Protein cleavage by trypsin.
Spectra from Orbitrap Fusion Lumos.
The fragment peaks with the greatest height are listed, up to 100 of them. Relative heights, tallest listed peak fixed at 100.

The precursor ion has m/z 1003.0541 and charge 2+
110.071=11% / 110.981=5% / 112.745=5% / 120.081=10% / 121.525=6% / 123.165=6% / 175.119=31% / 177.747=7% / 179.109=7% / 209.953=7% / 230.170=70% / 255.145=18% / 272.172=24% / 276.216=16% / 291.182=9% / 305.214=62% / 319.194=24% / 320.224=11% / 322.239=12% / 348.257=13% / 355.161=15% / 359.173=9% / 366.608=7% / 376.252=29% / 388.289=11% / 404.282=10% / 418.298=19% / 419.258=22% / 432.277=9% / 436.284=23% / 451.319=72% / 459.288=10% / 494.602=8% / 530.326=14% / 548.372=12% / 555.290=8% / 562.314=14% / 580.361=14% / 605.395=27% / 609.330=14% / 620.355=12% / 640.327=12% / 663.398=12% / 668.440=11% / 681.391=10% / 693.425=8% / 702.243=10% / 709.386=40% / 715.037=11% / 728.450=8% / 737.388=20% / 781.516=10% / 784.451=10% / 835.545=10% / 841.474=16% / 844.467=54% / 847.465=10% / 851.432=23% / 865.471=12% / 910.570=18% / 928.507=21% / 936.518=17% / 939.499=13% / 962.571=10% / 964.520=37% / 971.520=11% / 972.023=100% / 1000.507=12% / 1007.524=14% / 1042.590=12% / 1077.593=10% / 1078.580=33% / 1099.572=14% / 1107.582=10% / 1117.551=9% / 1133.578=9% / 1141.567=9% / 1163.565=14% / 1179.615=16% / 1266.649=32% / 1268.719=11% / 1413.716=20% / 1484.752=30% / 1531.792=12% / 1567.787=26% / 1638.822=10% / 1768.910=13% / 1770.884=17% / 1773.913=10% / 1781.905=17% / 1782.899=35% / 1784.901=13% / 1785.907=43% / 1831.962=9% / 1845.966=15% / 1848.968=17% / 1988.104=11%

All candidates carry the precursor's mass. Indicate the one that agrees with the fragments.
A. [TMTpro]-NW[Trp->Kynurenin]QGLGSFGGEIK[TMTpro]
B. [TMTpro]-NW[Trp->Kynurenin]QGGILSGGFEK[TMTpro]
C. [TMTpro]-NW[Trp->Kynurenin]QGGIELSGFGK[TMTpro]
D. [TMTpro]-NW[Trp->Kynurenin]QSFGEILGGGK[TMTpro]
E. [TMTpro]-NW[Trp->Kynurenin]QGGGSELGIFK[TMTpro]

The answer is B, [TMTpro]-NW[Trp->Kynurenin]QGGILSGGFEK[TMTpro].

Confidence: 0.90
Marked peaks: 451.319 = y1 +K[TMTpro] | 580.361 = y2 +E | 784.451 = y4 +GF | 841.474 = y5 +G | 928.507 = y6 +S | 1268.719 = y10 | 419.258 = b1 +[TMTpro]-N | 609.330 = b2 +W[Trp->Kynurenin] | 737.388 = b3 +Q | 851.432 = b5 +GG | 964.520 = b6 +I | 1077.593 = b7 +L | 709.386 = a3 | 936.518 = a6 | 120.081 = imm F | 305.214 = tag ion